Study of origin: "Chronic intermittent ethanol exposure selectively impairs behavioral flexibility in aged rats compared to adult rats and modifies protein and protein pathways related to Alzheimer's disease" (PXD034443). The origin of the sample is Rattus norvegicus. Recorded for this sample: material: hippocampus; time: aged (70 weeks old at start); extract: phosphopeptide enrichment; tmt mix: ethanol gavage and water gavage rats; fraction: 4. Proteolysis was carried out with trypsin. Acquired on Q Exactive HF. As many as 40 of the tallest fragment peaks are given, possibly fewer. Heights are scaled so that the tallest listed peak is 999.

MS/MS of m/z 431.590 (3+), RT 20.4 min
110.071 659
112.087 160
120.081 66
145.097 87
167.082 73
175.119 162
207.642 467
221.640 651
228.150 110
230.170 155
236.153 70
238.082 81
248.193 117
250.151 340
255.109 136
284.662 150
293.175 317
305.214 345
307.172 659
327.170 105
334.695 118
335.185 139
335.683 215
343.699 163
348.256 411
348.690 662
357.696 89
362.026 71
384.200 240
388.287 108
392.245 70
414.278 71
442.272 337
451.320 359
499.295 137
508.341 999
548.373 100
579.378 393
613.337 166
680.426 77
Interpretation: (tmtpro)-HGNTAGK(tmtpro)
Confidence in the match: 0.99
Mods: a TMTpro tag on the N-terminus and a TMTpro tag on K7
Elemental formula: C43[13C]14H95N13[15N]4O16
Matched intensity: 60%
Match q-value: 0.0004
Protein match: Copine 4 (Cpne4, A0ABK0LVU1)
Residues: 152-158
Organism: Rattus norvegicus
Peak annotations: 110.071 [imm(H)], 221.640 [b1++], 250.151 [b2++], 305.214 [tag ion], 307.172 [b3++], 348.690 [b4-H2O++], 357.696 [b4++], 414.278 [a1], 442.272 [b1], 451.320 [y1], 499.295 [b2], 508.341 [y2], 579.378 [y3], 613.337 [b3], 680.426 [y4]